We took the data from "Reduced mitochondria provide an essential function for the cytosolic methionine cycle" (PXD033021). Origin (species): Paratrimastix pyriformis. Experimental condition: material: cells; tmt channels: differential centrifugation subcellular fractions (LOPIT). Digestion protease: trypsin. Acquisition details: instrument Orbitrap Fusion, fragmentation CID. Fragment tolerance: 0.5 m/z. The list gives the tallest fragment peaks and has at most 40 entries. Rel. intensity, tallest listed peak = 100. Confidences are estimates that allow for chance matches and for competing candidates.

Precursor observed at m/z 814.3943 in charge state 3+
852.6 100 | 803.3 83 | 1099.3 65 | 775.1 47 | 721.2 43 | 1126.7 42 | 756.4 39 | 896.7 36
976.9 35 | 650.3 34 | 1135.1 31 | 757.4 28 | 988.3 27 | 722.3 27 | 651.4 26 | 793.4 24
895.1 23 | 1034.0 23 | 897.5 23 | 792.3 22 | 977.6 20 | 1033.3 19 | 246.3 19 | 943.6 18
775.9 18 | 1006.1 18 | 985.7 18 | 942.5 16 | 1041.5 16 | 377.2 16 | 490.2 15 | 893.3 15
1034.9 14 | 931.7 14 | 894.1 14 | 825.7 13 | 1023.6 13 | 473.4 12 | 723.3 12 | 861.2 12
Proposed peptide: (tmt)-ALQDVGESFDQETAAC(cam)LMAR [90%]
Theoretical neutral mass: 2440.1566 Da
Error: +1.9 ppm
Matched intensity: 33%
Bond coverage: 8 of 19
Species: Paratrimastix pyriformis
Precursor neutral mass: 2440.161 Da
Order taken from the database: A1-V5, G6-E7, S8-E12, M18-R20
Marked peaks: 377.2 is y3 | 490.2 is y4 | 650.3 is y5 | 721.2 is y6 | 756.4 is b5 | 775.1 is b12^2+ | 792.3 is y7 | 825.7 is b13^2+ | 861.2 is b14^2+ | 893.3 is y8 or y16^2+ | 896.7 is b15^2+ | 942.5 is b7 | 976.9 is b16^2+ | 1033.3 is b17^2+